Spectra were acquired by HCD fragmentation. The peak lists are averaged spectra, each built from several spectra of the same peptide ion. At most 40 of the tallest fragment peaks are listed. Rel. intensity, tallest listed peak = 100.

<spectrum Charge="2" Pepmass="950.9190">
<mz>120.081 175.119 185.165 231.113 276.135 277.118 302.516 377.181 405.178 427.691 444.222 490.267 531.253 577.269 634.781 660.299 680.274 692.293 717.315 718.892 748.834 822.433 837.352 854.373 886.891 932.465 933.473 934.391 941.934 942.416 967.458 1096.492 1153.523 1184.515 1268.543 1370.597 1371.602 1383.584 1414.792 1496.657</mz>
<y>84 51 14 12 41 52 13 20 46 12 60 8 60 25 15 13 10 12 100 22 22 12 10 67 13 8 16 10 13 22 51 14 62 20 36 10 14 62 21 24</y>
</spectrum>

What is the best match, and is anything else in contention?
  GAFEIDDGELHGESPGDR (confidence 99%)

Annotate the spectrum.
- 120.081: immonium F
- 175.119: y1
- 276.135: b3
- 277.118: int FE
- 377.181: a4
- 405.178: b4
- 444.222: y4
- 531.253: y5
- 577.269: y11(2+)
- 634.781: y12(2+)
- 660.299: y6
- 692.293: y13(2+)
- 717.315: y7
- 748.834: y14(2+)
- 837.352: y8-17
- 854.373: y8
- 886.891: y16(2+)
- 934.391: b9
- 942.416: p-17(2+)
- 967.458: y9
- 1096.492: y10
- 1153.523: y11
- 1184.515: b11
- 1268.543: y12
- 1370.597: b13
- 1371.602: b13 iso1
- 1383.584: y13
- 1496.657: y14